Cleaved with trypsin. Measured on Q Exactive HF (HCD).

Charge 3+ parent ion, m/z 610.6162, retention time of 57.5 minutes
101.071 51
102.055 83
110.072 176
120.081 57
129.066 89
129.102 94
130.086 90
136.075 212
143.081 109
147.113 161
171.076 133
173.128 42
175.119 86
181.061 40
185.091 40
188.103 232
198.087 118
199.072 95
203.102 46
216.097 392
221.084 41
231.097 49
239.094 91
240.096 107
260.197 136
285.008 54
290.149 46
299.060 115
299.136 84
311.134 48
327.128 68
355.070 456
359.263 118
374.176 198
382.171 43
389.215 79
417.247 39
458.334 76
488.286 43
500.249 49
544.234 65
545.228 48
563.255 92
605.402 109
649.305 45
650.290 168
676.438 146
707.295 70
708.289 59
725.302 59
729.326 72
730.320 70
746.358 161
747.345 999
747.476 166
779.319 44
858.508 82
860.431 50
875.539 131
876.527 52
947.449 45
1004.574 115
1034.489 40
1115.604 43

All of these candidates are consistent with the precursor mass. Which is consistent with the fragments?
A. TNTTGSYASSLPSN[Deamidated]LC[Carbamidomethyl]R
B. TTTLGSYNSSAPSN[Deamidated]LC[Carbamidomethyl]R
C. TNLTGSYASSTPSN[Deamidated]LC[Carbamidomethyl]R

The answer is A. Ion matches (b and y): 10 for A, 7 for B and 6 for C.

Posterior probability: 95%
Peak labels: {"imm Y": 136.075, "y1+": 175.119, "internal PS": 185.091, "a2+": 188.103, "b2-H2O+": 198.087, "b2-NH3+": 199.072, "internal TT": 203.102, "b2+": 216.097, "b3-H2O+": 299.136, "y6++": 374.176, "b6-H2O+": 544.234, "b6-NH3+": 545.228, "y4+": 563.255, "y5+": 650.290, "b7-H2O+": 707.295, "b7-NH3+": 708.289, "b7+": 725.302, "y6-H2O+": 729.326, "y6-NH3+": 730.320, "y6+": 747.345, "b8-NH3+": 779.319, "y7+": 860.431, "y8+": 947.449, "y9+": 1034.489}